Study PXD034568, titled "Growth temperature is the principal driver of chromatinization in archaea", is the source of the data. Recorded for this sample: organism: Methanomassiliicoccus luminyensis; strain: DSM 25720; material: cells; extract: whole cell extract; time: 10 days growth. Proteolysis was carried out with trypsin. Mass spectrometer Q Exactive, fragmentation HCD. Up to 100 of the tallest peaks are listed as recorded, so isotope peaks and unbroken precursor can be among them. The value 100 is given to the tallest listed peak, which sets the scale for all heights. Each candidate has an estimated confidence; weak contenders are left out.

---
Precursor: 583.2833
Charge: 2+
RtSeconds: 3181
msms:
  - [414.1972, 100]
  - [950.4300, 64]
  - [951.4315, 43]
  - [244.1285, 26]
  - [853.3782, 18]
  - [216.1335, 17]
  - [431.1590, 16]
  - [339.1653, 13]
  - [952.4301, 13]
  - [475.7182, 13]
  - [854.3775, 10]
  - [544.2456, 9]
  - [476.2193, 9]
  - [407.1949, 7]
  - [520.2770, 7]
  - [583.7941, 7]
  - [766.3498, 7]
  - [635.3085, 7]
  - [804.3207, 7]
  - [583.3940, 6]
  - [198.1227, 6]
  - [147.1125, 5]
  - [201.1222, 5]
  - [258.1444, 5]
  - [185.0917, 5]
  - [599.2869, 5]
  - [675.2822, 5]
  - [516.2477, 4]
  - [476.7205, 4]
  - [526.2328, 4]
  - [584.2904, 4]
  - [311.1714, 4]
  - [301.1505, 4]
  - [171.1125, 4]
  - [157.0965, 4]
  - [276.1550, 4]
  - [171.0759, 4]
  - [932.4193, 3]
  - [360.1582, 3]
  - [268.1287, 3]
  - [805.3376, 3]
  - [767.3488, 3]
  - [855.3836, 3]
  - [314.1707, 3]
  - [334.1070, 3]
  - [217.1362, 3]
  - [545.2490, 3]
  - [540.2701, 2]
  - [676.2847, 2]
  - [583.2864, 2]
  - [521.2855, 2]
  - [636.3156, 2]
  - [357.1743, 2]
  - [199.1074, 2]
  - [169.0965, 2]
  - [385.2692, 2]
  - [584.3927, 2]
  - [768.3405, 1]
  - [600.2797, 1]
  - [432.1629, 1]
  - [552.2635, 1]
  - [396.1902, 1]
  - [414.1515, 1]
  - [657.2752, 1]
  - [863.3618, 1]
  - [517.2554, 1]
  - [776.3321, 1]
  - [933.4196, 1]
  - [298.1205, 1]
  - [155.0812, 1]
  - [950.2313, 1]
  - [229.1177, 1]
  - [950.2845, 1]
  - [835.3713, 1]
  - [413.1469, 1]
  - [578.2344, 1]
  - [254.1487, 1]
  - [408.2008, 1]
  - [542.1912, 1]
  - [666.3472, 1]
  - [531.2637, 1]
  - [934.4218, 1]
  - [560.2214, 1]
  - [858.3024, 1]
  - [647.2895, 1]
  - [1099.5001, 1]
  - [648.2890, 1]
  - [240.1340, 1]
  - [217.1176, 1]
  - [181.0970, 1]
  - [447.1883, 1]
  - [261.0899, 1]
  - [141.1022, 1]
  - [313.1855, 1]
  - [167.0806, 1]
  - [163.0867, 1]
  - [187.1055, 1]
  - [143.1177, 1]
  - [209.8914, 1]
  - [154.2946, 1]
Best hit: SKPSMDLMEK, 0.99
Molecular formula: C48H84N12O17S2 | Theoretical neutral mass: 1164.5519 Da | Bonds covered: 8 of 9 | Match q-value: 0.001 | Neutral mass: 1164.552 Da | Residues the ladder does not order: S1-K2
Marked peaks: 950.4300: y(8) | 951.4315: y(8) 13C | 853.3782: y(7) | 216.1335: b(2) | 431.1590: PSMD internal | 952.4301: y(8) 13C2 | 475.7182: y(8)^2 | 854.3775: y(7) 13C | 544.2456: PSMDL internal | 476.2193: y(8)^2 13C | 407.1949: y(3) | 520.2770: y(4) | 766.3498: y(6) | 635.3085: y(5) | 198.1227: b(2)-18 | 147.1125: y(1) | 258.1444: y(2)-18 | 675.2822: PSMDLM internal | 476.7205: y(8)^2 13C2 | 276.1550: y(2) | 932.4193: y(8)-18 | 360.1582: MDL internal | 767.3488: y(6) 13C | 855.3836: y(7) 13C2 | 334.1070: SMD internal | 217.1362: b(2) 13C | 545.2490: PSMDL internal 13C | 676.2847: PSMDLM internal 13C | 583.2864: p^2 | 521.2855: y(4) 13C | 636.3156: y(5) 13C | 199.1074: b(2)-17 | 432.1629: PSMD internal 13C | 933.4196: y(8)-18 13C | 835.3713: y(7)-18 | 408.2008: y(3) 13C | 531.2637: b(5) | 934.4218: y(8)-18 13C2 | 447.1883: SMDL internal | 313.1855: b(3)